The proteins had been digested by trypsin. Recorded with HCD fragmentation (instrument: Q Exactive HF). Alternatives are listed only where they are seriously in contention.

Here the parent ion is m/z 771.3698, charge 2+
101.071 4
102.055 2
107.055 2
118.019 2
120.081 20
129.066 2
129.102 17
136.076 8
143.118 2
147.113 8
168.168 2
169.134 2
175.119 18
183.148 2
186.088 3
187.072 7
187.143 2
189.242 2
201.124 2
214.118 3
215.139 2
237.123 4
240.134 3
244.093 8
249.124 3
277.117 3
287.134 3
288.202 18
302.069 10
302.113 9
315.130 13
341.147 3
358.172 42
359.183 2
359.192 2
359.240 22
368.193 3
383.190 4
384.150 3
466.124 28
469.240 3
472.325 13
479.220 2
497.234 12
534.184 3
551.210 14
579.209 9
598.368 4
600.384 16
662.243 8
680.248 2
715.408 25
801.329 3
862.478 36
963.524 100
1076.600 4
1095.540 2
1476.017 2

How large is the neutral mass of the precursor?
Mass (neutral) 1540.725 Da, computed as (m/z − 1.00728) × 2.

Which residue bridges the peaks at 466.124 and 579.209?
Measured gap 113.085 versus residue mass 113.084: a match to leucine or isoleucine (L/I).

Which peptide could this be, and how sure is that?
AGGEC(+47.98)LTFDQLALR
Probability correct: 0.90

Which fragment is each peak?
* 175.119 = y(1)
* 288.202 = y(2)
* 359.240 = y(3)
* 472.325 = y(4)
* 600.384 = y(5)
* 715.408 = y(6)
* 862.478 = y(7)
* 963.524 = y(8)
* 1076.600 = y(9)
* 129.066 = b(2)
* 186.088 = b(3)
* 315.130 = b(4)
* 466.124 = b(5)
* 579.209 = b(6)
* 680.248 = b(7)
* 662.243 = b(7)-H2O
* 101.071 = a(2)
* 287.134 = a(4)
* 551.210 = a(6)
* 187.072 = int. GE
* 187.143 = int. LT-CO
* 215.139 = int. LT
* 244.093 = int. DQ
* 249.124 = int. TF
* 102.055 = E immonium
* 120.081 = F immonium

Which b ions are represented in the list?
b2, b3, b4, b5, b6 and b7.